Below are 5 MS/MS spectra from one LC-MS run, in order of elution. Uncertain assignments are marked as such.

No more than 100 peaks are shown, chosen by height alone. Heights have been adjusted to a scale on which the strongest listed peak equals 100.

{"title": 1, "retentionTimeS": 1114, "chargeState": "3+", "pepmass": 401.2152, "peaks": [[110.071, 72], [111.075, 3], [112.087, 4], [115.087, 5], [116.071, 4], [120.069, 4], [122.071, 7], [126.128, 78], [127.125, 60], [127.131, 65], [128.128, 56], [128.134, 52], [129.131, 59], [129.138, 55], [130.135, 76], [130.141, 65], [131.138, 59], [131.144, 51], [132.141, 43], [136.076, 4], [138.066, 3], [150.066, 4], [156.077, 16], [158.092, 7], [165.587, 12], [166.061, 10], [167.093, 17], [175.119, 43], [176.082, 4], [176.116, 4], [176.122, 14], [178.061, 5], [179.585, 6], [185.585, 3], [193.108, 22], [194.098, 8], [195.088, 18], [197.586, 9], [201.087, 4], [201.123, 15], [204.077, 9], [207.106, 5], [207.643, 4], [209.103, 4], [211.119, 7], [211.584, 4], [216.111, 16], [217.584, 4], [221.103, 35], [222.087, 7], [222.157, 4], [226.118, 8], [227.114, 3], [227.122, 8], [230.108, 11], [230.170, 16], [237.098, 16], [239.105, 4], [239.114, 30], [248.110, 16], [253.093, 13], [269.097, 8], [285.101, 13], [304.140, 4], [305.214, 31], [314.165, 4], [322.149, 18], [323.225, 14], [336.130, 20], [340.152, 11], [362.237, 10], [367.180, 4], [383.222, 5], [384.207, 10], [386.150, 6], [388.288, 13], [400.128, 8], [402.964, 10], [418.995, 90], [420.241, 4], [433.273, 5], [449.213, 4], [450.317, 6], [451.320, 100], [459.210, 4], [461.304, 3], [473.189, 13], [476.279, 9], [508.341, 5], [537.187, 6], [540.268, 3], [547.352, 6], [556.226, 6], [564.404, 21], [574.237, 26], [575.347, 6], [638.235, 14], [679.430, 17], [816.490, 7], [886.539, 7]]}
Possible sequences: {"THM[+15.9949]HDLK[+304.2071]": "very high"}
Peaks accounted for: y1 = 451.320, y2 = 564.404, y3 = 679.430, y4 = 816.490, b2 = 239.114, b3 = 386.150, b5 = 638.235, b2-H2O = 221.103, b3-CH4SO = 322.149, b4-CH4SO = 459.210, b5-CH4SO = 574.237, a2 = 211.119, internal M[+15.9949]HD = 400.128, internal HM[+15.9949]HD = 537.187, Imm-H = 110.071, cleaved tag = 305.214, reporter = 126.128, reporter = 127.125, reporter = 127.131, reporter = 128.128, reporter = 128.134, reporter = 129.131, reporter = 129.138, reporter = 130.135, reporter = 130.141, reporter = 131.138, reporter = 131.144, reporter = 132.141, Imm-H isotope = 111.075

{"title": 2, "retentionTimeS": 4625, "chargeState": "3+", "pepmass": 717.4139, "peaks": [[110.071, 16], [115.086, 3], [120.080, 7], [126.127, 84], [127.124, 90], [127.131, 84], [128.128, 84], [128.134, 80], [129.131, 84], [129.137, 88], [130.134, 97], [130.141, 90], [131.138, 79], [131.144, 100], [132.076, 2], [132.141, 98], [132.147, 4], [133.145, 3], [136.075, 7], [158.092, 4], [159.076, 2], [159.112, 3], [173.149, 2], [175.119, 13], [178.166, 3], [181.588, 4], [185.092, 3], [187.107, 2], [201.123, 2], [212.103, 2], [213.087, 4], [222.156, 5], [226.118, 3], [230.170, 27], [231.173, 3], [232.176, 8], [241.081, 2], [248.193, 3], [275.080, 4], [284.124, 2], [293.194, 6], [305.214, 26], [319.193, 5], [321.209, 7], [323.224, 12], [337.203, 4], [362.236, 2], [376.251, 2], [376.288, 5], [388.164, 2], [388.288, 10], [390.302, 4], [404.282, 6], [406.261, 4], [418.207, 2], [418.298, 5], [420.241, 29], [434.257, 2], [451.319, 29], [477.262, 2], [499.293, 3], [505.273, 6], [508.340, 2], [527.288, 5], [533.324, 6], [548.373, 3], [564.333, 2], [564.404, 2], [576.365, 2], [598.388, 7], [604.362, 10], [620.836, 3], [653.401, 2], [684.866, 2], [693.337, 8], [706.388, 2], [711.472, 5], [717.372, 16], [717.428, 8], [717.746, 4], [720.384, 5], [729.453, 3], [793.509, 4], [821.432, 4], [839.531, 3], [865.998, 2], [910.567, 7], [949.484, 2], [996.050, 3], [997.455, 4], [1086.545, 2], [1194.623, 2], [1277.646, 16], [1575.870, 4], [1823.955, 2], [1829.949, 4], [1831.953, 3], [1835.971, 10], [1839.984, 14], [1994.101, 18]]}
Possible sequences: {"[+304.2071]-N[+0.9840]GTDK[+304.2071]DAGALFK[+304.2071]": "very high"}
Peaks accounted for: y1 = 451.319, y2 = 598.388, y3 = 711.472, y5 = 839.531, y6 = 910.567, y8^2+ = 729.453, y11^2+ = 865.998, b1 = 420.241, b2 = 477.262, b4 = 693.337, b6^2+ = 620.836, b8^2+ = 684.866, b9^2+ = 720.384, Imm-F = 120.080, cleaved tag = 305.214, reporter = 126.127, reporter = 127.124, reporter = 127.131, reporter = 128.128, reporter = 128.134, reporter = 129.131, reporter = 129.137, reporter = 130.134, reporter = 130.141, reporter = 131.138, reporter = 131.144, reporter = 132.141, reporter = 132.147, reporter = 133.145

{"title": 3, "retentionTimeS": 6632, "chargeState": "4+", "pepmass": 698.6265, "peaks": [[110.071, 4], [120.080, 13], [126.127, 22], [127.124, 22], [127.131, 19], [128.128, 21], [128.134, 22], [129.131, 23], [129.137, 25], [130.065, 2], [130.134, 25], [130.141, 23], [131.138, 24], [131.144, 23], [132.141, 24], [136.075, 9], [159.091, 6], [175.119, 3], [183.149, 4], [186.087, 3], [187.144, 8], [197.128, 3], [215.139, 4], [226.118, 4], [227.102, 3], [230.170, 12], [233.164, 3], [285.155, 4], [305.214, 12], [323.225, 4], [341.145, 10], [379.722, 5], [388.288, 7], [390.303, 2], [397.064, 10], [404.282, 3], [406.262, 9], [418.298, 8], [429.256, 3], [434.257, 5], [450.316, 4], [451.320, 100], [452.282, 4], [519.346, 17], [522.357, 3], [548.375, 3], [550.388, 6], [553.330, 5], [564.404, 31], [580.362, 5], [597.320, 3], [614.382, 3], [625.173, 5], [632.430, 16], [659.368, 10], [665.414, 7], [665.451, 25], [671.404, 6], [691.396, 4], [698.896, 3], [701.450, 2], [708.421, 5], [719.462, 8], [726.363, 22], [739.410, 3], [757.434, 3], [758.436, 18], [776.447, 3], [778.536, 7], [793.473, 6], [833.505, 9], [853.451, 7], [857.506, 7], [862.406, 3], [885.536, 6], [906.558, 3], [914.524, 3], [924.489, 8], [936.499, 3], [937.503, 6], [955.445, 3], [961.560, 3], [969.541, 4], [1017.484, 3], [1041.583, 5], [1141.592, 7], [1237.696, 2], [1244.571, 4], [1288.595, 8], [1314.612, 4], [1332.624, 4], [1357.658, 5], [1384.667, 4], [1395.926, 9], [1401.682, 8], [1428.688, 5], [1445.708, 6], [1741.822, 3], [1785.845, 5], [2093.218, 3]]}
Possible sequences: {"[+304.2071]-FTWNAPSPQFINGINQGYK[+304.2071] isolated at M+1": "moderate", "[+304.2071]-FTWNAPSPQFIN[+0.9840]GINQGYK[+304.2071]": "very low"}
A deamidated peptide is hard to tell from a heavier isotope of the unmodified one.
Peaks accounted for under the best match: y1 = 451.320, y2 = 614.382, y3 = 671.404, b1 = 452.282, b2 = 553.330, b3 = 739.410, b4 = 853.451, b5 = 924.489, internal ING = 285.155, Imm-F = 120.080, Imm-Y = 136.075, Imm-W = 159.091, cleaved tag = 305.214, reporter = 126.127, reporter = 127.124, reporter = 127.131, reporter = 128.128, reporter = 128.134, reporter = 129.131, reporter = 129.137, reporter = 130.134, reporter = 130.141, reporter = 131.138, reporter = 131.144, reporter = 132.141

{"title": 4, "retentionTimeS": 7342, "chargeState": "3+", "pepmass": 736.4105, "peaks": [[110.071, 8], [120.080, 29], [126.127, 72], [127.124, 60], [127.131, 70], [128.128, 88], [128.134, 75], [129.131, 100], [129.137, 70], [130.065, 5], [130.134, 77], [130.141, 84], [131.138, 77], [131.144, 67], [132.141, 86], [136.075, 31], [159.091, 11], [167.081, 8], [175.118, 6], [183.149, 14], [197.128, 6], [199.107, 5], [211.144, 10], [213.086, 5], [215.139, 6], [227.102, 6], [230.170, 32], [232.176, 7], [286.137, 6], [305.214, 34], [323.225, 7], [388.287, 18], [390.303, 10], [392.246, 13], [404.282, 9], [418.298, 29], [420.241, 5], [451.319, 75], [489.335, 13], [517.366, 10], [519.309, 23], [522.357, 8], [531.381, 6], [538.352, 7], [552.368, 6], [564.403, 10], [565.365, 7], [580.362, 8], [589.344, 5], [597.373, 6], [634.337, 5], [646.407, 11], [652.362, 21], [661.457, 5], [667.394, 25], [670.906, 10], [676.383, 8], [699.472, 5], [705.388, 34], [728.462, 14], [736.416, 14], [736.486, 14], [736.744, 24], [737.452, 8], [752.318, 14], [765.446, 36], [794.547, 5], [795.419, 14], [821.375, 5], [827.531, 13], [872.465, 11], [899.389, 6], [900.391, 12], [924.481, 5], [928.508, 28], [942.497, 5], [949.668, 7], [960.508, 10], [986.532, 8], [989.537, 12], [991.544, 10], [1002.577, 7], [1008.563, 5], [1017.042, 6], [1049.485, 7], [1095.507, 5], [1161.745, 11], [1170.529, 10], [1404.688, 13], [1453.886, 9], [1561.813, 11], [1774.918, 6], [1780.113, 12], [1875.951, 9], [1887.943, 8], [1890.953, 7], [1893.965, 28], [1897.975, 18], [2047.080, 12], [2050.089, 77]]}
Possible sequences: unknown

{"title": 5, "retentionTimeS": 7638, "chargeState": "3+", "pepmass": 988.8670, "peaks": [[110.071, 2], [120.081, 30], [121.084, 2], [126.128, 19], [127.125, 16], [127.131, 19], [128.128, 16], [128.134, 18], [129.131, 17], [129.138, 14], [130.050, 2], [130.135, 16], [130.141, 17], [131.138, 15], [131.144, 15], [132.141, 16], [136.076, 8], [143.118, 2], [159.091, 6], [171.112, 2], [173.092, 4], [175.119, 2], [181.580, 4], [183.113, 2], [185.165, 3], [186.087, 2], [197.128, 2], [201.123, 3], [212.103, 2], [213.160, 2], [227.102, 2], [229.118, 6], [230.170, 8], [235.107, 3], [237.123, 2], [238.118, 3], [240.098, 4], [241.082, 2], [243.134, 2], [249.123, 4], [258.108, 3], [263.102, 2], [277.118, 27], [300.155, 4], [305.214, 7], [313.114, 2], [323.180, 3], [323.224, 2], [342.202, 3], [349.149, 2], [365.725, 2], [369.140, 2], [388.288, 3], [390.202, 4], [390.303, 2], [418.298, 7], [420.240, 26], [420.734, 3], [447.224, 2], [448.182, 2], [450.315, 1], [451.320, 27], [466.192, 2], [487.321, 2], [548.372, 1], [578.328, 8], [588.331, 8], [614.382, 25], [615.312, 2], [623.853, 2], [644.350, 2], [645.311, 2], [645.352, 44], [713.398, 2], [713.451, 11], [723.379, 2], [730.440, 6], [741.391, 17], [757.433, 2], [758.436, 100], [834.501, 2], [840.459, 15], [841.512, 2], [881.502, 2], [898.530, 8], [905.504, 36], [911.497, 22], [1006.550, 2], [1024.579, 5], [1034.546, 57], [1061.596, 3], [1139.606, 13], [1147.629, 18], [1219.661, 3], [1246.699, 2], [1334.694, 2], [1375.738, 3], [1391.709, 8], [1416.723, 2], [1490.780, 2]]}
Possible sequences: {"[+304.2071]-DPAGIFELVEVVGN[+0.9840]GTYGQVYK[+304.2071]": "very high"}
Peaks accounted for: y1 = 451.320, y2 = 614.382, y3 = 713.451, y4 = 841.512, y5 = 898.530, y6 = 1061.596, y8 = 1219.661, y9 = 1334.694, y10 = 1391.709, y11 = 1490.780, b1 = 420.240, b3 = 588.331, b4 = 645.352, b5 = 758.436, b6 = 905.504, b7 = 1034.546, b8 = 1147.629, b9 = 1246.699, b10 = 1375.738, y5-NH3 = 881.502, a5 = 730.440, a7 = 1006.550, internal GI-CO = 143.118, internal GI = 171.112, internal LV-CO = 185.165, internal GQ = 186.087, internal VE-CO = 201.123, internal LV = 213.160, internal VE = 229.118, internal EL = 243.134, internal FE-CO = 249.123, internal FE = 277.118, internal ELV = 342.202, internal YGQ = 349.149, internal IFE = 390.202, internal GIFE = 447.224, internal PAGIFE = 615.312, Imm-F = 120.081, Imm-Y = 136.076, cleaved tag = 305.214, reporter = 126.128, reporter = 127.125, reporter = 127.131, reporter = 128.128, reporter = 128.134, reporter = 129.131, reporter = 129.138, reporter = 130.135, reporter = 130.141, reporter = 131.138, reporter = 131.144, reporter = 132.141, Imm-F isotope = 121.084

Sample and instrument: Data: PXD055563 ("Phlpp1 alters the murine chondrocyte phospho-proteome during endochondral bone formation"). The sample derives from Mus musculus. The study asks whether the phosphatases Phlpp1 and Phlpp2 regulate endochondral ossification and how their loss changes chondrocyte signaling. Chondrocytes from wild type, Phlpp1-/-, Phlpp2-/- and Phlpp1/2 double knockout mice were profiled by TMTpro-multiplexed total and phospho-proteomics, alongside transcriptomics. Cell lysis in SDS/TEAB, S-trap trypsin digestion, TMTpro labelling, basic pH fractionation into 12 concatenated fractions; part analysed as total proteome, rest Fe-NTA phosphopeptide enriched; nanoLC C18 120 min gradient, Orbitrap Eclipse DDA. Sample details: material: chondrocytes; extract: total protein (unenriched); fraction: 05. The digesting enzyme was trypsin.